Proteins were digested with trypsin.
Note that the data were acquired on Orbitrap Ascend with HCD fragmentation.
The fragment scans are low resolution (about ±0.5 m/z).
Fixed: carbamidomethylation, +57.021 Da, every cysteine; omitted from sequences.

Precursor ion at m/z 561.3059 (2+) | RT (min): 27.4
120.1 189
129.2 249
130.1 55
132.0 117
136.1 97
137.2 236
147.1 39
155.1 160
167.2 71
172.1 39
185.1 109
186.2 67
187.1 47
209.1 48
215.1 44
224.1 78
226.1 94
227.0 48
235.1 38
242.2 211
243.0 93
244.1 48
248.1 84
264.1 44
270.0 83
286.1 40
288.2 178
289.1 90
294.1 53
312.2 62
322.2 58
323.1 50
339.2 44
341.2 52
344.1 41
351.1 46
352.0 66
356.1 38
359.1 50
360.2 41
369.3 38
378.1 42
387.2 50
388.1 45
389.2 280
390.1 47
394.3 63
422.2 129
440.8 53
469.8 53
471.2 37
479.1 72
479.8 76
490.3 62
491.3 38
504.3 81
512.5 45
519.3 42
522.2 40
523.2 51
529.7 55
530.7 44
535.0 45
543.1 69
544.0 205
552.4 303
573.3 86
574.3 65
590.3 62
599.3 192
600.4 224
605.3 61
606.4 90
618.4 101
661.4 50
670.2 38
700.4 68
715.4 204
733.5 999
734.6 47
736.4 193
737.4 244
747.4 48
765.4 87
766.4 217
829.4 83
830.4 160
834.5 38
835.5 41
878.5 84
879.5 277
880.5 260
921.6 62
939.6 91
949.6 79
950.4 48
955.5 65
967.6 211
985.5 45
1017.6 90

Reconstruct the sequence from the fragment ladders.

Precursor m/z 561.3059, charge 2+, neutral mass 1120.597 Da.

y ions read from the C-terminal end; the starting point is water plus a proton (19.018):
y 155.1: +136.1 = residues left unassigned
y 242.2: +87.1 = S
y 389.2: +147.0 = F
y 504.3: +115.1 = D
y 700.4: +196.1 = possibly P + V
y 955.5: +255.1 = possibly R + V
From the last y ion to the whole peptide (MH+): 166.1 = residues left unassigned

b series | from N-terminus | start H+ (1.007):
b 264.1: +263.1 = residues left unassigned
b 351.1: +87.0 = S
b 422.2: +71.1 = A
b 519.3: +97.1 = P
b 618.4: +99.1 = V
b 733.5: +115.1 = D
b 967.6: +234.1 = possibly A + Y, or F + S, or H + P, or M(+15.99) + S
Remaining mass between the last b ion and MH+ - H2O: 136.0 = residues left unassigned

Joining the ladders at b 264.1 and y 955.5: 97.0 = P

Putting the steps together: <166.1>PSAPVDFS<136.1>. This is not a full sequence.

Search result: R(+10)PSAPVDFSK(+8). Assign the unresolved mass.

166.1 Da is R(+10), whose residues add up to 166.109.
136.1 Da is K(+8), whose residues add up to 136.109.
The whole peptide comes to 1120.600 Da, against 1120.597 measured.

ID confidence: 99%
Interpreted peaks:
120.1 → immonium F
137.2 → y1-H2O
155.1 → y1
224.1 → y2-H2O
242.2 → y2
264.1 → b2
351.1 → b3
389.2 → y3
390.1 → y3 isotope
394.3 → a4
422.2 → b4
504.3 → y4
519.3 → b5
552.4 → precursor-H2O++
590.3 → a6
600.4 → b6-H2O
618.4 → b6
700.4 → y6
715.4 → b7-H2O
733.5 → b7
734.6 → b7 isotope
949.6 → b9-H2O
950.4 → b9-H2O isotope
955.5 → y9
967.6 → b9